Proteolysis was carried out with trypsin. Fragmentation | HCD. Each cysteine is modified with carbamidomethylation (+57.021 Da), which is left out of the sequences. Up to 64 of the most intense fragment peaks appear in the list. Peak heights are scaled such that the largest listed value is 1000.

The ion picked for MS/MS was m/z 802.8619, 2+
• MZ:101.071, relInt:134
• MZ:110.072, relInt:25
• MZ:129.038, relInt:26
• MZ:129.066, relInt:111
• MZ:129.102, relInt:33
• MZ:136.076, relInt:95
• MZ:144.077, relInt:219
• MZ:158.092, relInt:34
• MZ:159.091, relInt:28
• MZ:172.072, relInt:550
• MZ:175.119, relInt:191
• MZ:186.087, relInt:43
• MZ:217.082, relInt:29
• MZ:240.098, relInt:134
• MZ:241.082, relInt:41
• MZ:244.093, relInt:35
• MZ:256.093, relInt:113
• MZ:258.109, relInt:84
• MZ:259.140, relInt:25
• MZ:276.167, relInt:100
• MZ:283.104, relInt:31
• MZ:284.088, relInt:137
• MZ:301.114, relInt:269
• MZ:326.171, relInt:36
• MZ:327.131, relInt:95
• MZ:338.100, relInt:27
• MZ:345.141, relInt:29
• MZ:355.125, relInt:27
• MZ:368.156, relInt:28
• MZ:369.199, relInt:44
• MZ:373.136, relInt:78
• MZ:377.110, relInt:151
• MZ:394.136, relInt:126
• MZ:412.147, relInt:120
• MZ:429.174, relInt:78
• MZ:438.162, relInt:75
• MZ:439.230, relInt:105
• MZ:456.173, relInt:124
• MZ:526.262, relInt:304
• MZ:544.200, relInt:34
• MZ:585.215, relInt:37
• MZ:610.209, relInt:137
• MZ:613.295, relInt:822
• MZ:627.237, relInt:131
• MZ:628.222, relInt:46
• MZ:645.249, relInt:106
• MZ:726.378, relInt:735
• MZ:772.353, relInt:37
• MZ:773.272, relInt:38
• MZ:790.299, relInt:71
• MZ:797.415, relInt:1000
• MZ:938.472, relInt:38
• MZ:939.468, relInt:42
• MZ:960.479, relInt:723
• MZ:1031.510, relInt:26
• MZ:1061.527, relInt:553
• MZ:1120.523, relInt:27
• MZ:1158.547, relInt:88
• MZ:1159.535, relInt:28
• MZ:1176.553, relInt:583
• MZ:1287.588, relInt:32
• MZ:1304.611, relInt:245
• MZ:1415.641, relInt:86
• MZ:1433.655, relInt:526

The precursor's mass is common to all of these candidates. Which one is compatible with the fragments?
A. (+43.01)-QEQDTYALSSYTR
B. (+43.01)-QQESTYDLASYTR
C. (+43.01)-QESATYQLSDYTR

A = (+43.01)-QEQDTYALSSYTR. Counting the matched b and y ions gives 17 for A, 8 for B and 7 for C.

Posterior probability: 0.85
Fragment assignments: y7 797.415, y5 613.295, y6 726.378, y8 960.479, y10 1176.553, y9 1061.527, b1 172.072, y12 1433.655, y4 526.262, b2 301.114, y11 1304.611, a1 144.077, y1 175.119, b2-17 284.088, Q immonium 101.071, internal-EQ-18 240.098, b5-18 627.237, b3-17 412.147, b5 645.249, y3 439.230, y2 276.167, internal-QDT-18 327.131, Y immonium 136.076, y10-18 1158.547, y12-18 1415.641, internal-EQ 258.109, internal-EQD 373.136, b3 429.174, b6-18 790.299, b5-17 628.222, internal-QD 244.093, y1-17 158.092, b4 544.200, y11-17 1287.588, b2-18 283.104, internal-QDT 345.141, internal-DT 217.082, y10-17 1159.535, internal-EQD-18 355.125, y2-17 259.140